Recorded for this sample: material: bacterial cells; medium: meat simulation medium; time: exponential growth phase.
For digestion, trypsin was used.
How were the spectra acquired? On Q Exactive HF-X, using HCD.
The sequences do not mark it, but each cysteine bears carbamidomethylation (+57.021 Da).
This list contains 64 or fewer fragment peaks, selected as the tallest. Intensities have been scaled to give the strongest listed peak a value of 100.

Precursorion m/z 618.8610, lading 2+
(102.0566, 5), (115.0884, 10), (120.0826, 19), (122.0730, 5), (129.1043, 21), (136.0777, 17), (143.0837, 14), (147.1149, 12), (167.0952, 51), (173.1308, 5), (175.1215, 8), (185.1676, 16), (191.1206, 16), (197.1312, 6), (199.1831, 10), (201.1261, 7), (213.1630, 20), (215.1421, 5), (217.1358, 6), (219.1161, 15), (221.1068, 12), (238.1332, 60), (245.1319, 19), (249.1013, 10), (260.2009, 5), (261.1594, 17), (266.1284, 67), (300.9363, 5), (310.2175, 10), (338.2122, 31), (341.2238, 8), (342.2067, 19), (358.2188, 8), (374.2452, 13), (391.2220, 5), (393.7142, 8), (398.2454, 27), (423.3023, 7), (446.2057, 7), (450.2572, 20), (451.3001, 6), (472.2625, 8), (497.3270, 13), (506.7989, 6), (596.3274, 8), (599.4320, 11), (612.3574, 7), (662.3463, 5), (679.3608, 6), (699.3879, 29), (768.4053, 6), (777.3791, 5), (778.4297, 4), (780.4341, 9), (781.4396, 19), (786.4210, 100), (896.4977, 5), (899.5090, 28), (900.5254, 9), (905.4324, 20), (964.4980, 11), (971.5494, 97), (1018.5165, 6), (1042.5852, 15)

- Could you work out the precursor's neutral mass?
  (m/z − 1.00728) × 2 = 1235.707 Da.

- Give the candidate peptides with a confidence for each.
  [-17.0265]-QIIISSDRPPK 99%

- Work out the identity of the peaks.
  129.1043 is y1-H2O, 147.1149 is y1, 197.1312 is a2, 310.2175 is a3, 338.2122 is b3, 341.2238 is y3, 393.7142 is y7 2+, 423.3023 is a4, 446.2057 is SSDR internal, 450.2572 is y8 2+, 451.3001 is b4, 497.3270 is y4, 506.7989 is y9 2+, 612.3574 is y5, 699.3879 is y6, 768.4053 is y7-H2O, 786.4210 is y7, 896.4977 is b8, 899.5090 is y8

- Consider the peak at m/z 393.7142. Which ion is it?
  The annotation at m/z 393.7142 is y7 2+, which stands for the last 7 residues (SSDRPPK), charge 2+.